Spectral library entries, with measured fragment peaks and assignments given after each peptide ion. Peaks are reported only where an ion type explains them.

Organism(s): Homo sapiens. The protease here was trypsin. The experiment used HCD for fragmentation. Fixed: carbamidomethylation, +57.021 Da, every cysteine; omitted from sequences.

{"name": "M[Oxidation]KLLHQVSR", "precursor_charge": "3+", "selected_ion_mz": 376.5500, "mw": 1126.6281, "masses": [489.277,361.219,313.671,175.119,110.071,262.152,626.338,426.758,472.252,370.214,739.418,236.137,389.221,471.268,251.150,212.139,502.311,355.217,575.364,276.138], "heights": [1.00,0.51,0.49,0.33,0.33,0.29,0.25,0.23,0.23,0.21,0.20,0.14,0.13,0.12,0.08,0.07,0.07,0.06,0.06,0.06], "assignment": ["y4+","y3+","y5++","y1+","imm(H)","y2+","y5+","y7++","y4-NH3+","y6++","y6+","y4-H2O++","b3+","y4-H2O+","internal LH","b2-CH4SO+","b4+","precursor-CH4SO+++","b5-CH4SO+","b2+"]}
P(correct): 99%

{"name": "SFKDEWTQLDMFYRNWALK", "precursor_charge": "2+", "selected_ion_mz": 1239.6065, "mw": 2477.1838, "masses": [1231.107,129.104,1228.642,1167.062,1343.672,607.279,1001.499,478.234,1685.869,1250.583,1110.516,1123.063,793.360,1456.756,1585.810,1584.813,1166.561,1001.000,950.535,787.467,331.238,1097.601,894.410,207.115,1122.561,1871.953,1232.566,765.364,1058.513,1110.012,260.200,159.093,1135.547,631.364,1022.466,460.223], "heights": [1.00,0.94,0.85,0.66,0.64,0.62,0.54,0.54,0.51,0.49,0.47,0.42,0.42,0.40,0.38,0.34,0.33,0.32,0.32,0.31,0.30,0.29,0.27,0.27,0.26,0.26,0.25,0.24,0.22,0.21,0.20,0.20,0.19,0.19,0.19,0.18], "assignment": ["precursor-NH3++","y1-H2O+","y9+","b18++ 13C","y10+","b5+","y15++ 13C","b4+","y13+","b10+","b17++ 13C","y17++ 13C","b6+","y11+","y12+ 13C","y12+","b18++","y15++","y7+","y6+","y3+","y8+","b7+","a2+","y17++","y14+","b10-H2O+","a6+","y16++","b17++","y2+","imm(W)","b9+","y5+","b8+","b4-H2O+"]}
P(correct): 99%